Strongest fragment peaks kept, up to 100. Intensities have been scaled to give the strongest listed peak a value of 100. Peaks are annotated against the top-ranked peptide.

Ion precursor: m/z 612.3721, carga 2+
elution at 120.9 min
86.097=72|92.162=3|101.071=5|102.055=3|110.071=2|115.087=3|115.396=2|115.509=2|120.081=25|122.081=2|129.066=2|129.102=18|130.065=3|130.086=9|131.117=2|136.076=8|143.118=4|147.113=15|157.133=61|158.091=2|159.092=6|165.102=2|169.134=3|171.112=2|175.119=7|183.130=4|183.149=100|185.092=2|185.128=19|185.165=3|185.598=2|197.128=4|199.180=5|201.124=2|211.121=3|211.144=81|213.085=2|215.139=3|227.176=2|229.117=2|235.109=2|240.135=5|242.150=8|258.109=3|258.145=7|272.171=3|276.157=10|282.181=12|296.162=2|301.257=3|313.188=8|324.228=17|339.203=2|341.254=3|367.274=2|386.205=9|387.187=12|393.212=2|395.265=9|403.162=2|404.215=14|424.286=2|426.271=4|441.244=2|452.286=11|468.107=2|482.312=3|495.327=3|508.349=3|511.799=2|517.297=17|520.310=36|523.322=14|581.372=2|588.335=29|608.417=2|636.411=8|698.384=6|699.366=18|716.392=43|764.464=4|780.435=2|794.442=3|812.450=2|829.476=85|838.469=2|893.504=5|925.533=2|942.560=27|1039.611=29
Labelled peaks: 147.113: y(1), 276.157: y(2), 404.215: y(3), 517.297: y(4), 588.335: y(5), 716.392: y(6), 829.476: y(7), 942.560: y(8), 1039.611: y(9), 520.310: y(9)^2, 185.128: b(2), 282.181: b(3), 395.265: b(4), 508.349: b(5), 636.411: b(6), 129.102: y(1)-H2O, 130.086: y(1)-NH3, 258.145: y(2)-H2O, 386.205: y(3)-H2O, 387.187: y(3)-NH3, 698.384: y(6)-H2O, 699.366: y(6)-NH3, 812.450: y(7)-NH3, 925.533: y(8)-NH3, 511.799: y(9)-NH3^2, 157.133: a(2), 183.149: internal LP-CO, 199.180: internal LL-CO, 211.144: internal LP, 227.176: internal LL, 242.150: internal LQ, 258.109: internal QE, 313.188: internal LQA, 324.228: internal LPL, 426.271: internal LLQA, 441.244: internal QALQ, 452.286: internal PLLQ, 523.322: internal PLLQA, 86.097: imm. L/I, 101.071: imm. Q, 102.055: imm. E
Ranked matches:
  ALPLLQALQEK | 0.99
Mods: none
Chemical formula: C56H98N14O16
Theoretical neutral mass: 1222.7285 Da
Error: +0.9 ppm
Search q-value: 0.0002

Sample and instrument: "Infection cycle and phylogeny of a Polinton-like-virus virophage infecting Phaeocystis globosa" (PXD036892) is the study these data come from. Recorded for this sample: method: Q Exactive HF. Proteolysis was carried out with trypsin. Precursors were fragmented using HCD.